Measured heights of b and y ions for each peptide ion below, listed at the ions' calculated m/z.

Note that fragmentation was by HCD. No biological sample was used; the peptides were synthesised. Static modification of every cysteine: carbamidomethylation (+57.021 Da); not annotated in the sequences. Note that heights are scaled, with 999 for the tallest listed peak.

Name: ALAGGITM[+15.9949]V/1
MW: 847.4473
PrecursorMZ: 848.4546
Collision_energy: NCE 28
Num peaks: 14
185.128 40 b2
256.166 30 b3
265.122 280 y2
313.187 20 b4
366.169 999 y3
370.208 500 b5
479.253 80 y4
483.293 300 b6
536.275 80 y5
584.340 230 b7
593.296 190 y6
664.333 220 y7
731.376 130 b8
777.417 20 y8

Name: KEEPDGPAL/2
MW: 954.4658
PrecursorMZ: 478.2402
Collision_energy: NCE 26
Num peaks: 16
132.102 460 y1
203.139 30 y2
258.145 20 b2
300.137 10 b5^2
300.192 100 y3
328.648 30 b6^2
357.213 60 y4
377.174 170 b7^2
387.187 230 b3
412.693 50 b8^2
569.293 280 y6
599.267 80 b5
656.289 999 b6
698.336 20 y7
753.341 10 b7
824.378 919 b8

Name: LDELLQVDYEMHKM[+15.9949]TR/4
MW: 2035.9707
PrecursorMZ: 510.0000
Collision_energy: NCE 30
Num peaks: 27
175.119 50 y1
229.118 250 b2
230.123 10 y5^3
276.167 40 y2
344.682 60 y5^2
358.161 639 b3
371.172 20 y8^3
409.515 30 y9^3
410.202 120 y6^2
423.202 60 y3
442.537 20 y10^3
471.245 549 b4
474.723 120 y7^2
551.297 120 y4
556.255 490 y8^2
584.329 170 b5
613.768 999 y9^2
663.302 839 y10^2
688.356 140 y5
712.388 90 b6
727.332 180 y11^2
783.874 90 y12^2
819.396 90 y6
840.416 50 y13^2
948.439 40 y7
1111.502 10 y8
1226.529 10 y9

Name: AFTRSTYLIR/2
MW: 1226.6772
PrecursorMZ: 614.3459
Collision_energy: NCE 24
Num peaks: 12
175.119 999 y1
219.113 150 b2
288.203 80 y2
401.287 40 y3
470.748 80 b8^2
476.262 120 b4
505.293 50 y8^2
665.398 80 y5
752.430 300 y6
827.405 100 b7
940.489 410 b8
1053.573 589 b9